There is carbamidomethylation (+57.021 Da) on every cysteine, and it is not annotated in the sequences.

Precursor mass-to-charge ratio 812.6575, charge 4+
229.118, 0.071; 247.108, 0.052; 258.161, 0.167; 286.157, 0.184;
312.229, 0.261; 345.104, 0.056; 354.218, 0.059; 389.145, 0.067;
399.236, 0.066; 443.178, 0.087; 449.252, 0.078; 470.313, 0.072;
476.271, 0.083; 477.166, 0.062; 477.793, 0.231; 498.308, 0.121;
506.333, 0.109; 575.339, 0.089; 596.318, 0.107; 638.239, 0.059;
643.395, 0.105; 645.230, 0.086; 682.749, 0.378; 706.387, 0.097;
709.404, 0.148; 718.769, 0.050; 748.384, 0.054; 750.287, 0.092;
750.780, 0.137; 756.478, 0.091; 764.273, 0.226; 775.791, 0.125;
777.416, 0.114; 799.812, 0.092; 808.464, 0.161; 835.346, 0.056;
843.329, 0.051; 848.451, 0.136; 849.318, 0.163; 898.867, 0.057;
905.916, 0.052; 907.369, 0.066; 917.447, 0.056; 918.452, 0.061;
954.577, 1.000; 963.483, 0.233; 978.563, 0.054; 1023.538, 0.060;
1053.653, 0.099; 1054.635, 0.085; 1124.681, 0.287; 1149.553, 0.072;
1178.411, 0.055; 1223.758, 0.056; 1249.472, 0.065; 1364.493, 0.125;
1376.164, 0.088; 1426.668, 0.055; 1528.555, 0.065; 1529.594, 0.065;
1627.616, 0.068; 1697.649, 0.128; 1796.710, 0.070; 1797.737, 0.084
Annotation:
- 506.333: y4
- 643.395: y5 +H
- 756.478: y6 +L
- 954.577: y8 +PT
- 477.793: y8++
- 1053.653: y9 +V
- 1124.681: y10 +A
- 1223.758: y11 +V
- 917.447: y24+++
- 312.229: b3 +VIV
- 498.308: b4 +W
- 470.313: a4
- 443.178: internal-PTDE
- 449.252: internal-PTLH
- 477.166: internal-TDEM
- 596.318: internal-PTLHF
- 709.404: internal-PTLHFL
Candidate: VIVWPTDEMCSHGYADYVAVPTLHFLVK
Certainty: 90%
Modified residues: only the fixed ones; Elemental formula: C151H223N35O41S2; Monoisotopic mass: 3246.5882 Da; Mass error: +3.9 ppm; Explained intensity: 39%; Bonds covered: 9 of 27; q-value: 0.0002; Measured neutral mass: 3246.601 Da; Residues whose order the peaks leave open: V1-V3, P5-Y17, P21-T22, F25-K28

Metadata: Protein cleavage by trypsin. The data were collected using HCD fragmentation.